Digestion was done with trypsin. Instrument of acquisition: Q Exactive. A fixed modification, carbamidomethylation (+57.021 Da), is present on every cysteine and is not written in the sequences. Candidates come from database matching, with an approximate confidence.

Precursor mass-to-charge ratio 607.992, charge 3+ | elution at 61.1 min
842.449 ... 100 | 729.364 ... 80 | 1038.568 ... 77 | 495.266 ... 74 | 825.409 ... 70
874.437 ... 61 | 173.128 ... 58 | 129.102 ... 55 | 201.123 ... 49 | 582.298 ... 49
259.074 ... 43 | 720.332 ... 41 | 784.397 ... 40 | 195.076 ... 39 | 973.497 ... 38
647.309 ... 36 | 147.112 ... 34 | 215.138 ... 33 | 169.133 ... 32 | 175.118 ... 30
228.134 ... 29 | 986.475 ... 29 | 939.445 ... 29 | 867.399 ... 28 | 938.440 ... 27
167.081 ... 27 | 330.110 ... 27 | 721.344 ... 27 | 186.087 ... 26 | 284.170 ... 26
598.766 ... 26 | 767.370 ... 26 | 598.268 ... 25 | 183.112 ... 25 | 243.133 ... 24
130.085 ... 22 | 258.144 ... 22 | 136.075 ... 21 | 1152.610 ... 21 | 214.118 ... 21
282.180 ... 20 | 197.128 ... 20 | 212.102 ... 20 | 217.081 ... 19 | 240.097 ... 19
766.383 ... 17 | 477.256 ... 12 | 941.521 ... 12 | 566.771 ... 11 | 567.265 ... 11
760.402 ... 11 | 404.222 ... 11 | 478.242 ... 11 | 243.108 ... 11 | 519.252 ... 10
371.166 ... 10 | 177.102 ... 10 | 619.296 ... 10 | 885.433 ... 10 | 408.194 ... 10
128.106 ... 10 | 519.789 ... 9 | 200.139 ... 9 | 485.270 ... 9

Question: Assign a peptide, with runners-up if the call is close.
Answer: VTVNAGQNPVIFSPNHK, 0.99

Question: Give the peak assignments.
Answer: 147.112 [y1] | 284.170 [y2] | 495.266 [y4] | 582.298 [y5] | 729.364 [y6] | 842.449 [y7] | 941.521 [y8] | 1038.568 [y9] | 519.789 [y9²⁺] | 1152.610 [y10] | 201.123 [b2] | 485.270 [b5] | 784.397 [b8] | 129.102 [y1-H2O] | 130.085 [y1-NH3] | 477.256 [y4-H2O] | 478.242 [y4-NH3] | 183.112 [b2-H2O] | 282.180 [b3-H2O] | 766.383 [b8-H2O] | 767.370 [b8-NH3] | 173.128 [a2] | 169.133 [internal PV-CO] | 186.087 [internal NA] | 197.128 [internal PV] | 212.102 [internal NP] | 214.118 [internal VN] | 243.108 [internal QN] | 371.166 [internal NAGQ]

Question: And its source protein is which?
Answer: NCKAP1 (MEDL_45277, A0A8S3TV25), residues 957 to 973.

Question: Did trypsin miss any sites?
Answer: Count: 0.

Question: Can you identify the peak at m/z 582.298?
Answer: The signal at m/z 582.298 is annotated y5: the last 5 residues (SPNHK), charge 1+.